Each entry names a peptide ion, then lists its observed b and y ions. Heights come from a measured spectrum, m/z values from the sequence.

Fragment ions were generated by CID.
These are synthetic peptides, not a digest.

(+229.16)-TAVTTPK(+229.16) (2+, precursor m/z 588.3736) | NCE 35
331.2179 19 b1
376.2757 18 y1
402.2550 32 b2
473.3285 100 y2
501.3234 52 b3
574.3762 24 y3
602.3711 22 b4
675.4238 55 y4
703.4188 32 b5
774.4922 26 y5
800.4716 2 b6
845.5294 25 y6

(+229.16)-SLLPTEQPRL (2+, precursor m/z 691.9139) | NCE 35
288.2030 3 y2
317.2022 15 b1
385.2558 7 y3
430.2863 41 b2
513.3143 33 y4
533.8164 2 y9^2
543.3704 68 b3
626.3666 29 b9^2
640.4232 1 b4
642.3569 2 y5
741.4708 6 b5
743.4046 3 y6
840.4574 100 y7
870.5134 37 b6
953.5414 28 y8
998.5720 31 b7
1066.6255 16 y9

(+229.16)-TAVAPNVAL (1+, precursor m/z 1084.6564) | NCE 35
331.2179 5 b1
402.2550 22 b2
501.3234 54 b3
513.3031 6 y5
572.3605 100 b4
584.3402 4 y6
669.4133 2 b5
754.4457 1 y8
783.4562 22 b6
882.5247 66 b7
953.5618 63 b8

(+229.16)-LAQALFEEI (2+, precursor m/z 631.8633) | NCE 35
261.1445 10 y2
343.2543 10 b1
390.1871 19 y3
414.2914 10 b2
537.2555 45 y4
542.3500 16 b3
613.3871 48 b4
650.3396 6 y5
721.3767 10 y6
726.4711 100 b5
849.4352 3 y7
873.5396 97 b6
920.4724 6 y8
1002.5822 55 b7
1131.6248 13 b8

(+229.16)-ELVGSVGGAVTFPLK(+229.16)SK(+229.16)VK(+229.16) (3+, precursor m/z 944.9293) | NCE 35
359.2128 21 b1
376.2757 12 y1
460.3207 1 y4^2
472.2969 29 b2
475.3441 6 y2
571.3653 31 b3
628.3867 13 b4
638.9496 9 y5^2
695.4916 2 y6^2
715.4188 26 b5
744.0181 46 y7^2
814.4872 19 b6
817.5522 34 y8^2
832.6021 8 y3
868.0761 24 y9^2
871.5087 14 b7
917.6103 17 y10^2
919.6341 25 y4
928.5301 8 b8
953.1288 4 y11^2
957.5768 7 b15^2
981.6396 20 y12^2
999.5672 22 b9
1001.0929 13 b16^2
1010.1503 44 y13^2
1059.6846 11 y14^2
1098.6356 18 b10
1103.2006 15 y15^2
1131.7113 100 y16^2
1179.7218 15 b17^2
1181.2455 28 y17^2
1199.6833 11 b11
1229.2560 23 b18^2
1237.7875 37 y18^2
1276.8920 8 y5
1346.7517 5 b12
1389.9761 4 y6
1487.0288 37 y7
1556.8885 1 b14
1634.0972 6 y8
1735.1449 6 y9
1834.2133 1 y10

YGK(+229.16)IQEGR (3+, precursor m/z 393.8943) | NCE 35
175.1190 22 y1
221.0921 49 b2
232.1404 16 y2
245.1244 8 y4^2
289.6786 49 b3^2
301.6665 27 y5^2
346.2206 25 b4^2
361.1830 75 y3
410.2499 18 b5^2
474.7712 10 b6^2
480.2954 61 y6^2
489.2416 100 y4
503.2820 6 b7^2
508.8062 45 y7^2
578.3500 65 b3
602.3256 16 y5
691.4340 4 b4

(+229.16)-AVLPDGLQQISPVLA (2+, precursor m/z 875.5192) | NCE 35
301.2073 3 b1
399.2602 28 y4
400.2757 17 b2
486.2922 37 y5
513.3598 37 b3
599.3763 4 y6
725.4395 9 b5
727.4349 7 y7
782.4610 3 b6
855.4935 6 y8
895.5450 15 b7
1023.6036 21 b8
1025.5990 2 y10
1151.6622 15 b9
1237.6787 17 y12
1264.7462 100 b10
1350.7627 9 y13
1351.7783 94 b11
1547.8994 2 b13

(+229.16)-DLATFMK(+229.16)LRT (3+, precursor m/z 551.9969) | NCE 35
345.1971 19 b1
458.2812 7 b2
512.8124 100 y6^2
529.3184 15 b3
563.3362 4 y7^2
598.8548 7 y8^2
630.3660 15 b4
633.3701 70 b7^2
655.3968 56 y9^2
689.9120 44 b8^2
777.4344 11 b5

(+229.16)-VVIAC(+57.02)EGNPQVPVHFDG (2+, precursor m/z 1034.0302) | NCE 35
329.2386 3 b1
428.3070 7 b2
475.1936 15 y4
541.3911 7 b3
583.7831 5 y11^2
612.4282 7 b4
671.3148 62 y6
770.3832 8 y7
772.4589 5 b5
865.4665 21 b14^2
901.5015 13 b6
939.0007 20 b15^2
958.5229 7 b7
995.4945 25 y9
996.5142 42 b16^2
1072.5658 55 b8
1109.5375 2 y10
1166.5588 7 y11
1169.6187 2 b9
1295.6014 2 y12
1297.6772 26 b10
1396.7456 100 b11
1455.6321 4 y13
1526.6693 8 y14
1592.8668 12 b13
1639.7533 5 y15
1738.8218 5 y16

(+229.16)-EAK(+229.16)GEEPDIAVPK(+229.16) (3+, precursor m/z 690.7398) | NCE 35
359.2128 2 b1
376.2757 8 y1
394.2575 2 b3^2
422.7683 2 b4^2
430.2499 1 b2
473.3285 68 y2
487.2896 16 b5^2
551.8109 32 b6^2
572.3969 11 y3
600.3373 4 b7^2
642.3558 2 y10^2
643.4340 14 y4
657.8507 100 b8^2
714.3928 19 b9^2
749.9113 58 b10^2
756.5181 22 y5
787.5078 1 b3
799.4455 53 b11^2
820.9848 2 y11^2
847.9719 1 b12^2
856.5034 6 y12^2
871.5450 1 y6
968.5978 13 y7
973.5718 2 b5
1097.6404 2 y8
1102.6145 5 b6
1226.6830 2 y9
1314.6942 1 b8
1597.8838 2 b11

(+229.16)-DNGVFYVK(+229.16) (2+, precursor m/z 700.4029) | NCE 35
345.1971 26 b1
376.2757 57 y1
459.2401 16 b2
475.3441 35 y2
516.2615 35 b3
615.3300 63 b4
638.4075 51 y3
762.3984 52 b5
785.4759 100 y4
884.5443 15 y5
925.4617 57 b6
941.5658 28 y6
1024.5302 52 b7
1055.6086 39 y7

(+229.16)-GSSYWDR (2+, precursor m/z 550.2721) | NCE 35
175.1190 34 y1
287.1917 3 b1
290.1459 2 y2
374.2237 4 b2
461.2557 10 b3
476.2252 2 y3
624.3190 37 b4
639.2885 3 y4
726.3206 3 y5
810.3984 20 b5
813.3526 4 y6
925.4253 100 b6

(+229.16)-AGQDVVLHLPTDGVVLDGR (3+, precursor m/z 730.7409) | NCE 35
232.1404 4 y2
460.2514 1 y4
514.7722 3 y10^2
525.3007 100 b8^2
559.3198 3 y5
571.3142 4 y11^2
581.8427 81 b9^2
601.3143 12 b4
639.8437 7 y12^2
658.3882 1 y6
680.8929 1 b11^2
696.3857 2 y13^2
700.3827 6 b5
715.4097 15 y7
738.4064 5 b12^2
766.9172 2 b13^2
795.4541 7 y15^2
799.4511 15 b6
816.4514 3 b14^2
830.4366 2 y8
865.9855 3 b15^2
912.5352 29 b7
922.5276 2 b16^2
931.4843 2 y9
980.0411 25 b17^2
1028.5371 78 y10
1049.5941 3 b8
1141.6212 10 y11
1162.6782 2 b9
1278.6801 3 y12